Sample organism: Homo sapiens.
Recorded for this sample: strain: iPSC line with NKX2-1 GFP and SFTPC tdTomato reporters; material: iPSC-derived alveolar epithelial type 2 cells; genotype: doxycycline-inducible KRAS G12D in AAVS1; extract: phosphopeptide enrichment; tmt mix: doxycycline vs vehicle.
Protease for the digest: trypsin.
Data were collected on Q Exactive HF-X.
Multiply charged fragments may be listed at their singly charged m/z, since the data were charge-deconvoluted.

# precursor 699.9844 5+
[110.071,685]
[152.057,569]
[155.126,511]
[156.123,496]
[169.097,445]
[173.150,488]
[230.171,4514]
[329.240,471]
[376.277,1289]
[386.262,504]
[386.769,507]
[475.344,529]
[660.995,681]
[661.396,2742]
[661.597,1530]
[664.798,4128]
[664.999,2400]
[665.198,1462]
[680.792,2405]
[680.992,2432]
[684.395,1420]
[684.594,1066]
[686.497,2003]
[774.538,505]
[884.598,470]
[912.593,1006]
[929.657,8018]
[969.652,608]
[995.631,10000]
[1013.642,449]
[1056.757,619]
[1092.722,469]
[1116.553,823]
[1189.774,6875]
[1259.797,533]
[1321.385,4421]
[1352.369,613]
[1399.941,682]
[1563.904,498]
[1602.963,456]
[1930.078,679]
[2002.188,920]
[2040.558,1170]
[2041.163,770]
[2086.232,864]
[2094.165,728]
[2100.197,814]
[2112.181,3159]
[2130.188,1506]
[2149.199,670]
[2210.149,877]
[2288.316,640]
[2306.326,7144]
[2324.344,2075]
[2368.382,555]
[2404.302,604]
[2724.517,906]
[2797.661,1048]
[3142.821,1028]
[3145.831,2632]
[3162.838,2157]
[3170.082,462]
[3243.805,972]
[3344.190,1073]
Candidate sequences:
- (+229.16)-VK(+229.16)PETPPRQS(+79.97)HSGSIS(+79.97)PYPK(+229.16)VK(+229.16) | toss-up
- (+229.16)-VK(+229.16)PETPPRQS(+79.97)HS(+79.97)GSISPYPK(+229.16)VK(+229.16) | long shot
- (+229.16)-VK(+229.16)PETPPRQS(+79.97)HSGS(+79.97)ISPYPK(+229.16)VK(+229.16) | long shot
- (+229.16)-VK(+229.16)PETPPRQSHS(+79.97)GSIS(+79.97)PYPK(+229.16)VK(+229.16) | long shot
The fragments leave the site open.
Peak identities (best match):
b5-H2O: 995.631
y4: 929.657
y6: 1189.774
tag ion: 230.171
b2: 686.497
y1: 376.277
b4: 912.593
immonium H: 110.071
y2: 475.344
b1: 329.240
a4: 884.598
y5: 1092.722
y11-H3PO4: 1602.963
b5: 1013.642